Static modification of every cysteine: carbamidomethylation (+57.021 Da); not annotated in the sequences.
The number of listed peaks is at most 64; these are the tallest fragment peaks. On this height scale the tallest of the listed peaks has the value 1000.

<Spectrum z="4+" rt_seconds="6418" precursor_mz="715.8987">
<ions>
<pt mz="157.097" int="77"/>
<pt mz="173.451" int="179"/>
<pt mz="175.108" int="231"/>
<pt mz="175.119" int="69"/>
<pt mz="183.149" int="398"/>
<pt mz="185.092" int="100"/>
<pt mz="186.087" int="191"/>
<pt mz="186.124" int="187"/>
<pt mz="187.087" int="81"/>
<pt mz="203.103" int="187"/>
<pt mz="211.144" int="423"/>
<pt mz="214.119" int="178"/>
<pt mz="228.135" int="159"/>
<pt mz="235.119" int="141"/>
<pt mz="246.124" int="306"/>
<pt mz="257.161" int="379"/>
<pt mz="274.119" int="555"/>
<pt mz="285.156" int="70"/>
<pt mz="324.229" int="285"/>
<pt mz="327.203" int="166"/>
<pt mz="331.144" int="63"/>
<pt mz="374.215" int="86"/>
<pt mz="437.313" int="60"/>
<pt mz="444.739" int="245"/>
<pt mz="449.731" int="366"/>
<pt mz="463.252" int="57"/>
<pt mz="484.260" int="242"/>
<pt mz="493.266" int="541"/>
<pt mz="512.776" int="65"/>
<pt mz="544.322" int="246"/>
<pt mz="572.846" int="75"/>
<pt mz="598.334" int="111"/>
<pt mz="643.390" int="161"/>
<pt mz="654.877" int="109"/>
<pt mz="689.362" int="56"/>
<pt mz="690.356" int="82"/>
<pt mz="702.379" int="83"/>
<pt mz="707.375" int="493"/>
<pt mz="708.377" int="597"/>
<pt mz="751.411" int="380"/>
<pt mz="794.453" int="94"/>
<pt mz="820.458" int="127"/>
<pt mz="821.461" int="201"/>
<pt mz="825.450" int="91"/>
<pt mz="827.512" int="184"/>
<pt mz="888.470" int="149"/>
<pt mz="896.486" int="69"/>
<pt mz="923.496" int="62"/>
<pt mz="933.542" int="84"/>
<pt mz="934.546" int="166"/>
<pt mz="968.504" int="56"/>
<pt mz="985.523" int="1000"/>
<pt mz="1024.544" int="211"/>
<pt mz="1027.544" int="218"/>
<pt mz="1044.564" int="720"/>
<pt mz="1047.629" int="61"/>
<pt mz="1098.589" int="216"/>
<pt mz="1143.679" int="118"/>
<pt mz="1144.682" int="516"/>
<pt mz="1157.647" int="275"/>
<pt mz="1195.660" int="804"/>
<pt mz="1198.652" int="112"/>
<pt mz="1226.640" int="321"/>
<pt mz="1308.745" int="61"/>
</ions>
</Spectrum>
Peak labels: 175.108: a(2); 175.119: y(1); 185.092: b(2)-H2O; 203.103: b(2); 324.229: int LPI; 327.203: int INV; 444.739: y(8)²⁺; 484.260: y(9)-H2O²⁺; 493.266: y(9)²⁺; 598.334: y(11)²⁺; 654.877: y(12)²⁺; 702.379: b(6); 751.411: y(7); 888.470: y(8); 968.504: y(9)-NH3; 985.523: y(9); 1027.544: b(9); 1098.589: b(10); 1195.660: y(11); 1198.652: a(11); 1226.640: b(11); 1308.745: y(12)
Best candidate: TTTEIRPLDAQINVLPIPHGSALFTR (confidence 90%)
PTMs: none
Mass error: +1.8 ppm
Share of listed intensity explained: 39%
Bond coverage: 11 of 25
Protein: Polyribonucleotide nucleotidyltransferase (pnp, Q8RIA1)
Measured neutral mass: 2859.566 Da
Residues whose order the peaks leave open: T3-R6, P7-D9, I12-V14, P16-I17, G20-T25
Apparently also in the isolation window: AGGVPLIIPFTTNK/2 at m/z 714.42, with 186.087: b(3); 285.156: b(4); 463.252: y(4); 707.375: y(6); 820.458: y(7); 933.542: y(8); 1143.679: y(10)

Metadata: Sample origin: Fusobacterium nucleatum subsp. nucleatum ATCC 23726. The peptides result from digestion with trypsin. Acquisition: HCD on Orbitrap Fusion.